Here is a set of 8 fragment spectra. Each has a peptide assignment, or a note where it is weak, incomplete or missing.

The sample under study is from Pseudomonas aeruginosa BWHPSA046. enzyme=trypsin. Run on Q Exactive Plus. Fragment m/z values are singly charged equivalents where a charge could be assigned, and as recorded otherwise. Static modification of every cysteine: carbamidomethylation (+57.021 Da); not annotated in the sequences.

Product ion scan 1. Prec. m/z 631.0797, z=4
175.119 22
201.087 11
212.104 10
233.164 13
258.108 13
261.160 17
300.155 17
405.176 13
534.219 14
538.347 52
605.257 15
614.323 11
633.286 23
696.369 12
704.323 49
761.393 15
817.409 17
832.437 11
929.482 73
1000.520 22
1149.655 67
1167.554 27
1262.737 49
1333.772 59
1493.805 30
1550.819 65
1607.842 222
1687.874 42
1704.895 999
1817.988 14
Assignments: [(175.12, "y1+ +R"), (538.35, "y4+ +LHI"), (1149.66, "y10+"), (1262.74, "y11+ +I"), (1333.77, "y12+ +A"), (1493.81, "y13+ +C"), (1550.82, "y14+ +G"), (1607.84, "y15+ +G"), (1704.90, "y16+ +P"), (1817.99, "y17+ +L"), (405.18, "b4+"), (534.22, "b5+ +E"), (633.29, "b6+ +V"), (704.32, "b7+ +A"), (817.41, "b8+ +L"), (261.16, "y4-NH3++"), (1687.87, "y16-NH3+"), (201.09, "internal-EA"), (212.10, "internal-PGG"), (258.11, "internal-GEA"), (300.16, "internal-AEV")]
Candidate: FGEAEVALPGGCAIGSRPVDLHIR
Estimated confidence: confident, 99%
Theoretical neutral mass: 2520.2907 Da; Cleavages seen: 13 of 23

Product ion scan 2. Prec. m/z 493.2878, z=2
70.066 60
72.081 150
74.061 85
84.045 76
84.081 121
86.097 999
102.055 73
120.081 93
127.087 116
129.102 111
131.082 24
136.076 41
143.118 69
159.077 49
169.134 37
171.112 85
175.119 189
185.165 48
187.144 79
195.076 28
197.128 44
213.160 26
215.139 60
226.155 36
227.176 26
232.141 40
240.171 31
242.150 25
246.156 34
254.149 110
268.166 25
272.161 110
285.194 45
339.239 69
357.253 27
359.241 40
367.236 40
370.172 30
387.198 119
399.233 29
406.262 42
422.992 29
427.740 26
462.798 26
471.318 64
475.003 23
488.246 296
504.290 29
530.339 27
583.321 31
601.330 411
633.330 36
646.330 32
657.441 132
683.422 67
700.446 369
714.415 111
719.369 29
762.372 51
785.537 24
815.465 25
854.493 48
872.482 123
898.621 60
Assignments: [(175.12, "y1+ +R"), (387.20, "y3+ +PD"), (488.25, "y4+ +T"), (601.33, "y5+ +L"), (714.42, "y6+ +L"), (815.47, "y7+ +T"), (872.48, "y8+ +G"), (171.11, "b2+ +LG"), (272.16, "b3+ +T"), (370.17, "y3-NH3+"), (583.32, "y5-H2O+"), (399.23, "y7-H2O++"), (427.74, "y8-H2O++"), (254.15, "b3-H2O+"), (367.24, "b4-H2O+"), (143.12, "a2+"), (131.08, "internal-GT-CO"), (159.08, "internal-GT"), (187.14, "internal-TL-CO"), (197.13, "internal-TL-H2O"), (215.14, "internal-TL"), (227.18, "internal-LL"), (70.07, "immonium P"), (74.06, "immonium T"), (86.10, "immonium L/I")]
Candidate: LGTLLTPDR
Estimated confidence: confident, 99%
Theoretical neutral mass: 984.5604 Da; Cleavages seen: 7 of 8

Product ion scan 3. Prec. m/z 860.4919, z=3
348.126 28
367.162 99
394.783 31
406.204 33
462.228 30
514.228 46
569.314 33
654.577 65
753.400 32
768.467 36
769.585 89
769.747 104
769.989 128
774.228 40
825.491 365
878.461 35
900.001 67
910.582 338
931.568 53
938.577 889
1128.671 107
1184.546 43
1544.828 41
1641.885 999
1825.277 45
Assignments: [(1128.67, "y10+"), (1544.83, "y14+"), (1641.89, "y15+ +P"), (768.47, "b8+"), (825.49, "b9+ +G"), (938.58, "b10+ +L"), (910.58, "a10+"), (367.16, "internal-PPGD"), (514.23, "internal-PPGDF")]
Candidate: RGGTIALVGLPPGDFPTPIFDVVLK
Estimated confidence: possible, 60%
Other possibilities: another sequence or form [possible, 40%]

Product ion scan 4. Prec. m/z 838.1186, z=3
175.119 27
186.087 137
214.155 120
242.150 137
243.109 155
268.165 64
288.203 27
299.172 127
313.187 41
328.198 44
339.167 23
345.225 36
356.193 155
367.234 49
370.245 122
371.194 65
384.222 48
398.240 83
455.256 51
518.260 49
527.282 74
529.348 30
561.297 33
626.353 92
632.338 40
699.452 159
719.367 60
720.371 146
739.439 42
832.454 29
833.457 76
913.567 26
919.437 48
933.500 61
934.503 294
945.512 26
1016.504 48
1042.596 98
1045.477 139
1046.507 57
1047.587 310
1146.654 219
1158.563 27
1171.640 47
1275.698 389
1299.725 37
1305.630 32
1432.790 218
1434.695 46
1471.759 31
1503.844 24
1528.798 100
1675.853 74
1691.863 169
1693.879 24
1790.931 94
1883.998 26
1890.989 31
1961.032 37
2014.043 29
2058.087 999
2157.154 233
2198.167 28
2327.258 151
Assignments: [(175.12, "y1+ +R"), (288.20, "y2+ +L"), (1042.60, "y9+"), (1171.64, "y10+ +E"), (1299.73, "y11+ +K"), (1528.80, "y14+ +GGD"), (1691.86, "y15+ +Y"), (1790.93, "y16+ +V"), (1961.03, "y18+ +AV"), (2058.09, "y19+ +P"), (2157.15, "y20+ +V"), (2327.26, "y22+ +GL"), (186.09, "b2+ +NA"), (243.11, "b3+ +G"), (356.19, "b4+ +L"), (339.17, "b4-NH3+"), (328.20, "a4+"), (242.15, "internal-AGL"), (268.17, "internal-VPA"), (367.23, "internal-GLVP"), (626.35, "internal-PQSVTL")]
Candidate: NAGLVPAVVYGGDKEPQSVTLELR
Estimated confidence: confident, 99%
Theoretical neutral mass: 2511.3333 Da; Cleavages seen: 13 of 23

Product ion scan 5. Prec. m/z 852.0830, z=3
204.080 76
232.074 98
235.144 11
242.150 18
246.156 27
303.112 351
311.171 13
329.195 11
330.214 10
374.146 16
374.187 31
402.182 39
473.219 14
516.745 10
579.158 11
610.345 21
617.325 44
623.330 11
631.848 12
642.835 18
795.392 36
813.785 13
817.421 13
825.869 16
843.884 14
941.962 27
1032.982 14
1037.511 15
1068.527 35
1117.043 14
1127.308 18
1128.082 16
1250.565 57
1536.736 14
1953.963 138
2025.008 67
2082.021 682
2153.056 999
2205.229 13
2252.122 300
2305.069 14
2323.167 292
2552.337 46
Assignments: [(246.16, "y2+ +AR"), (617.33, "y5+ +ELE"), (642.84, "y11++"), (941.96, "y16++"), (1953.96, "y17+ +A"), (2025.01, "y18+ +A"), (2082.02, "y19+ +G"), (2153.06, "y20+ +A"), (2252.12, "y21+ +V"), (2323.17, "y22+ +A"), (232.07, "b2+ +CA"), (303.11, "b3+ +A"), (402.18, "b4+ +V"), (473.22, "b5+ +A"), (1068.53, "y20-NH3++"), (204.08, "a2+"), (374.19, "a4+"), (242.15, "internal-QL")]
Candidate: CAAVAGAANNQLERPEVADELEAR
Estimated confidence: probable, 90%
Theoretical neutral mass: 2553.2242 Da; Cleavages seen: 10 of 23

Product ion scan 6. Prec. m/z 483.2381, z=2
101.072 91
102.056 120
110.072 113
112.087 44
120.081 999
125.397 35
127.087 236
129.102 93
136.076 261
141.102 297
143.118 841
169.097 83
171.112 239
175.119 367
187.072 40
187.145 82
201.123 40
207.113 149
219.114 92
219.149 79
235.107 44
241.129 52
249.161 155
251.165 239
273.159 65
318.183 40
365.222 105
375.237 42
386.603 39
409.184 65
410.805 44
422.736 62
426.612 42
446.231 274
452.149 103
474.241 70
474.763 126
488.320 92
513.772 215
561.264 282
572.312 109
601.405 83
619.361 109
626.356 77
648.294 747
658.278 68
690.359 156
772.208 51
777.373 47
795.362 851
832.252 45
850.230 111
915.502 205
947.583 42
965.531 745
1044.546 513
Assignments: [(175.12, "y1+ +R"), (446.23, "y4+ +GVD"), (561.26, "y5+ +D"), (648.29, "y6+ +S"), (795.36, "y7+ +F"), (171.11, "b2+ +GI"), (318.18, "b3+ +F"), (143.12, "a2+"), (207.11, "internal-FS-CO"), (235.11, "internal-FS"), (112.09, "immonium R-NH3"), (120.08, "immonium F")]
Candidate: GIFSDGVDR
Estimated confidence: confident, 99%
Theoretical neutral mass: 964.4614 Da; Cleavages seen: 5 of 8

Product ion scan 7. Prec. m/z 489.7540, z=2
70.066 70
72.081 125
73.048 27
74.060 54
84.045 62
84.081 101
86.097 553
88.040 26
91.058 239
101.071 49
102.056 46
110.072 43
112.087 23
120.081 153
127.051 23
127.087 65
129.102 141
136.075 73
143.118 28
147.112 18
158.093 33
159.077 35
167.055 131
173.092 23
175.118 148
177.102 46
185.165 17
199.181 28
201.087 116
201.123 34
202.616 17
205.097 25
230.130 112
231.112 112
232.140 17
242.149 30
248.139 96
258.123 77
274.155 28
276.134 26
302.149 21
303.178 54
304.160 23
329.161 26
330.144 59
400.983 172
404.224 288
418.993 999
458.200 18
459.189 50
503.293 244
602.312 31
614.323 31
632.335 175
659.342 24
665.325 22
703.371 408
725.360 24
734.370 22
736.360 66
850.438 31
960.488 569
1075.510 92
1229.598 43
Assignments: [(175.12, "y1+ +R"), (232.14, "y2+ +G"), (303.18, "y3+ +A"), (404.22, "y4+ +T"), (202.62, "y4++"), (503.29, "y5+ +V"), (632.34, "y6+ +E"), (703.37, "y7+ +A"), (850.44, "y8+ +F"), (276.13, "b2+ +QF"), (158.09, "y1-NH3+"), (614.32, "y6-H2O+"), (258.12, "b2-H2O+"), (329.16, "b3-H2O+"), (330.14, "b3-NH3+"), (458.20, "b4-H2O+"), (459.19, "b4-NH3+"), (101.07, "a1+"), (248.14, "a2+"), (72.08, "immonium V"), (74.06, "immonium T"), (84.05, "immonium E-H2O"), (102.06, "immonium E"), (112.09, "immonium R-NH3"), (120.08, "immonium F")]
Candidate: QFAEVTAGR
Estimated confidence: confident, 99%
Theoretical neutral mass: 977.4930 Da; Cleavages seen: 8 of 8

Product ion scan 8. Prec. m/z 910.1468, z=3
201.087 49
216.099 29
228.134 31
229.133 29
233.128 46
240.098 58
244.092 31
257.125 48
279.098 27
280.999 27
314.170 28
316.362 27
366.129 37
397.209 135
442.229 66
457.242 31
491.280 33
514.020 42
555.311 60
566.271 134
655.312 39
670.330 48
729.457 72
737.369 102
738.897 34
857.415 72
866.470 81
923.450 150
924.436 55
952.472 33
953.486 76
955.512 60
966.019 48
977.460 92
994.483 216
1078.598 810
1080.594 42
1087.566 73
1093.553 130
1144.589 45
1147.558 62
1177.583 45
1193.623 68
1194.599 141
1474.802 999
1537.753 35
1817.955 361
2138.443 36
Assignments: [(729.46, "y6+"), (491.28, "y8++ +HD"), (1078.60, "y9+ +P"), (1193.62, "y10+ +D"), (1474.80, "y13+ +PLA"), (1817.96, "y17+"), (966.02, "y18++ +L"), (1087.57, "y20++ +DQ"), (314.17, "b3+ +LAE"), (442.23, "b4+ +Q"), (555.31, "b5+ +L"), (670.33, "b6+ +D"), (1177.58, "b22++"), (201.09, "internal-AE"), (216.10, "internal-QS"), (244.09, "internal-DQ"), (257.13, "internal-AGQ"), (397.21, "internal-PLAD")]
Candidate: LAEQLDQLSAGQPLADPHDLIQSIR
Estimated confidence: confident, 99%
Theoretical neutral mass: 2727.4192 Da; Cleavages seen: 12 of 24